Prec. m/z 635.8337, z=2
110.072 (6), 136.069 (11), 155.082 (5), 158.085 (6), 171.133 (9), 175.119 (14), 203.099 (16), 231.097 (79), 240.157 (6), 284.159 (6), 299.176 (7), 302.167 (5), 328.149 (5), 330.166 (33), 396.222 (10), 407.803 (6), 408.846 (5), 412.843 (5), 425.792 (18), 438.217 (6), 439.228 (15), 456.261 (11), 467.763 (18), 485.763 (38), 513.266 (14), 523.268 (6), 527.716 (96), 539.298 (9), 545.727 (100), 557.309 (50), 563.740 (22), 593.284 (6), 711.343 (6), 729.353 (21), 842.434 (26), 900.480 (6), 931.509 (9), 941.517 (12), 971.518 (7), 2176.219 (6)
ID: TEVVIGDTPPSR 99%
PTMs: none; Formula: C54H91N15O20; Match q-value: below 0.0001; Protein: Uncharacterized ACR (Cgl1282, Q8NQY9); Position in protein: 511-522; Species: Corynebacterium glutamicum; Precursor neutral mass: 1269.653 Da; Stretches of unproven order: T1-E2, G6-D7, P9-S11
Annotation: 175.119 y_1, 456.261 y_4, 557.309 y_5, 729.353 y_7, 842.434 y_8, 941.517 y_9, 231.097 b_2, 330.166 b_3, 439.228 y_4-NH3, 539.298 y_5-H2O, 711.343 y_7-H2O, 203.099 a_2, 302.167 a_3

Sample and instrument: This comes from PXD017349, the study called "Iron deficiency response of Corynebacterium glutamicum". Biological source: Corynebacterium glutamicum ATCC 13032. The study examines how the soil bacterium Corynebacterium glutamicum adjusts its proteome to iron limitation during growth in glucose minimal medium. Wild-type cells were grown with regular (36 µM) or low (1 µM) iron in biological triplicates, with technical replicates, and harvested in late exponential phase. They were analysed by shotgun nanoLC-MS/MS and SWATH-MS quantification. Experimental condition: strain: ATCC 13032; genotype: wild type; material: cells; medium: glucose minimal medium; time: late exponential phase; treatment: regular iron; dose: 36 µM iron. The sample was digested using trypsin. What were the spectra measured on? TripleTOF 6600.